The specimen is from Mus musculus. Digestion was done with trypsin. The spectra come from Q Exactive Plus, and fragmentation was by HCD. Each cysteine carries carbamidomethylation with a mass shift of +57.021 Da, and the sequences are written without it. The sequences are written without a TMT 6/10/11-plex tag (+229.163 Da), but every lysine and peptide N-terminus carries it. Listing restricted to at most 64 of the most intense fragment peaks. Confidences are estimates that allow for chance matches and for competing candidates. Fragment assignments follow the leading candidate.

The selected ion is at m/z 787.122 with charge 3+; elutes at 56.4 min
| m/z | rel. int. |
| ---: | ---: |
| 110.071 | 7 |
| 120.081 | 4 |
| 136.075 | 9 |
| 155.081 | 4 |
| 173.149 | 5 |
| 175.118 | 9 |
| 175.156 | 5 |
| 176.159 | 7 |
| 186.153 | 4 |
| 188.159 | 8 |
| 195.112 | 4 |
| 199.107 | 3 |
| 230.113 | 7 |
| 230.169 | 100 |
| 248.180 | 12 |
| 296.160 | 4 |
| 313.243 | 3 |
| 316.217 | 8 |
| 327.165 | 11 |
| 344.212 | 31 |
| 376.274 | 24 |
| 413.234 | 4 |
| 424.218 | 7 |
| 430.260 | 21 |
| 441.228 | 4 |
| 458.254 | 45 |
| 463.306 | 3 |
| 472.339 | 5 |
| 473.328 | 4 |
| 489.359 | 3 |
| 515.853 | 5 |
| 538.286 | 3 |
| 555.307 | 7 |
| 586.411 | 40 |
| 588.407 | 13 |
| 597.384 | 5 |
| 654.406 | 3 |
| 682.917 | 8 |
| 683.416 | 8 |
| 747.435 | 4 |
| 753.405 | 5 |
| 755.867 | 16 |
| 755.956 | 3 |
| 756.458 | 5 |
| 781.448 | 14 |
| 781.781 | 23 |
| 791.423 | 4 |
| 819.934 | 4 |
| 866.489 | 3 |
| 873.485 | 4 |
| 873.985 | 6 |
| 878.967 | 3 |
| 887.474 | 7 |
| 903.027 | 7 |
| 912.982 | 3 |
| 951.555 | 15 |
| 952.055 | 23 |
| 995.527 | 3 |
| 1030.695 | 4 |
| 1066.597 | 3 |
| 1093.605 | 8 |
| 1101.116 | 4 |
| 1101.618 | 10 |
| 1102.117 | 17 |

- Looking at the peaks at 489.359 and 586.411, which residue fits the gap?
  The two peaks differ by 97.052; this matches proline (P), residue mass 97.053.

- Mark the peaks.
  * 376.274 = y1
* 489.359 = y2
* 586.411 = y3
* 472.339 = y4^2+
* 1030.695 = y5
* 515.853 = y5^2+
* 597.384 = y6^2+
* 654.406 = y7^2+
* 682.917 = y8^2+
* 747.435 = y9^2+
* 903.027 = y12^2+
* 951.555 = y13^2+
* 344.212 = b1
* 458.254 = b2
* 555.307 = b3
* 753.405 = b5
* 866.489 = b6
* 995.527 = b7
* 887.474 = b12^2+
* 441.228 = b2-NH3
* 878.967 = b12-NH3^2+
* 316.217 = a1
* 430.260 = a2
* 781.448 = precursor-NH3^3+
* 195.112 = int. PP
* 199.107 = int. PT
* 296.160 = int. PPT
* 538.286 = int. PPTLE
* 136.075 = imm Y
* 230.169 = tag ion
* 683.416 = y8^2+ isotope
* 781.781 = precursor-NH3^3+ isotope
* 952.055 = y13^2+ isotope

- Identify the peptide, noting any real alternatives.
  - NNPPTLEGNYSKPLK (99%)